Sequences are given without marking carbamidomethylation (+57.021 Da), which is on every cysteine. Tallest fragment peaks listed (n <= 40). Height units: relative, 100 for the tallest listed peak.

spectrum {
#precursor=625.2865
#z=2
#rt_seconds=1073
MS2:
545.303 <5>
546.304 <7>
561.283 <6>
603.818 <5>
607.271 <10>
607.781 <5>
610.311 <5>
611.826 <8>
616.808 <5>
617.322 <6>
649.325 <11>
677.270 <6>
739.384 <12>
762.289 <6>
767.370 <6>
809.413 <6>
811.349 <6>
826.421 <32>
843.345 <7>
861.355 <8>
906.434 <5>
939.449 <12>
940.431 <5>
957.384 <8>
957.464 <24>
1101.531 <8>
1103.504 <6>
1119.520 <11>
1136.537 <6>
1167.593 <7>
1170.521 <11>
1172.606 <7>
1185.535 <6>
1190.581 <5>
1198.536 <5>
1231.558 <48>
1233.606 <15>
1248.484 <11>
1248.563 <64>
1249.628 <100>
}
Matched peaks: 545.303 y5 | 739.384 y7 +GH | 826.421 y8 +S | 957.464 y9 +M | 762.289 b7 | 861.355 b8 +V | 939.449 y9-H2O | 940.431 y9-NH3 | 1103.504 y10-NH3 | 843.345 b8-H2O | 957.384 b9-H2O
Sequence: EYMSGHGVNQK
Estimated confidence: high, 99%
Alternatives: -
Modifications: none; Chemical formula: C52H80N16O18S; Intensity explained: 24%; Bond coverage: 6 of 10; Neutral mass: 1248.558 Da

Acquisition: Biological source: Chryseobacterium nematophagum. Conditions of this sample: material: culture supernatant (secreted proteins); genotype: wild type; time: overnight culture; extract: TCA precipitation. Digestion enzyme: trypsin. Instrument for these spectra: timsTOF HT.